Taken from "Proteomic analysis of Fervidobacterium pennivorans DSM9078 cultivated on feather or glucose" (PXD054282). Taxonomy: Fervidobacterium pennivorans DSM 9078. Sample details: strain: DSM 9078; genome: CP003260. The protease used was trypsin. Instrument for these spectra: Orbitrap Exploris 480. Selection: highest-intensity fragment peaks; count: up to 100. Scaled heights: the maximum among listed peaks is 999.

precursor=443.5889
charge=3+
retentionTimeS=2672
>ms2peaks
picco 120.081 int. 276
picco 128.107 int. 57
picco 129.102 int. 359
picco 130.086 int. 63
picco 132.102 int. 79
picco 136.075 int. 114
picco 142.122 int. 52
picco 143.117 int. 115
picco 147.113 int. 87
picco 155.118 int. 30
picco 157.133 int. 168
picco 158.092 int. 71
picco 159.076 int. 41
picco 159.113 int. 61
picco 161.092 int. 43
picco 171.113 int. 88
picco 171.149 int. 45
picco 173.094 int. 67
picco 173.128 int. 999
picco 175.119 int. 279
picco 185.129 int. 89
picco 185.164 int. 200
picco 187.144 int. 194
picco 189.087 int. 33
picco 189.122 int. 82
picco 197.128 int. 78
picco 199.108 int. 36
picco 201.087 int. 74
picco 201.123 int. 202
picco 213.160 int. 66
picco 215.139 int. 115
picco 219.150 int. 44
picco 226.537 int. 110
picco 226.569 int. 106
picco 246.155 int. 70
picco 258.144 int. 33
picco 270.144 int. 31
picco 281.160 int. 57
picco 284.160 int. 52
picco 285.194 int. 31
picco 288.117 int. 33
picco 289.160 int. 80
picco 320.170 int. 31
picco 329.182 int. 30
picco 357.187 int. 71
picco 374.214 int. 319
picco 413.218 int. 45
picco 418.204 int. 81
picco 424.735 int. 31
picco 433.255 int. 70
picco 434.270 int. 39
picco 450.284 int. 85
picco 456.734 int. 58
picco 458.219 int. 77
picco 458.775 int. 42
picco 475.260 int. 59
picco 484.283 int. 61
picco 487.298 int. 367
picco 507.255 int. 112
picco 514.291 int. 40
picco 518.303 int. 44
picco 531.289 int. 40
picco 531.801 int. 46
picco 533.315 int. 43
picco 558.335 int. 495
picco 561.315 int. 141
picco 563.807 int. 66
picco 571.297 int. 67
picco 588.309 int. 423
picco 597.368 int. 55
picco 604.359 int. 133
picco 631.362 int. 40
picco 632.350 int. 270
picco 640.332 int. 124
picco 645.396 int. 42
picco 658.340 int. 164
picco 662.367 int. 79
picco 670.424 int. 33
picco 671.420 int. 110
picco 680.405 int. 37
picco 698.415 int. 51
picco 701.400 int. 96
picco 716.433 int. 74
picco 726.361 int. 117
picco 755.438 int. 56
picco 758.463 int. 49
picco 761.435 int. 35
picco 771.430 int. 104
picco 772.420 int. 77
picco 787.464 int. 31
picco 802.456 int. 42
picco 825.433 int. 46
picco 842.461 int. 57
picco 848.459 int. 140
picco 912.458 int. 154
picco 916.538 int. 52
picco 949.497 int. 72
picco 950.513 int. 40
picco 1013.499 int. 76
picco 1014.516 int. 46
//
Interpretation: KAEELSLALQAR
P(correct): 99%
Chemical formula: C57H101N17O19; Precursor mass error: -0.8 ppm; Matched intensity: 23%; Protein: ABC-type cobalt transport system, permease component CbiQ (Ferpe_0316, H9UAB4); Neutral mass: 1327.745 Da
Peak identities:
  158.092 y1-NH3
  175.119 y1
  246.155 y2
  329.182 b3
  357.187 y3-NH3
  374.214 y3
  413.218 b8-NH3^2
  458.219 b4
  487.298 y4
  558.335 y5
  640.332 b6-H2O
  658.340 b6
  671.420 y6
  771.430 b7
  825.433 b8-NH3
  842.461 b8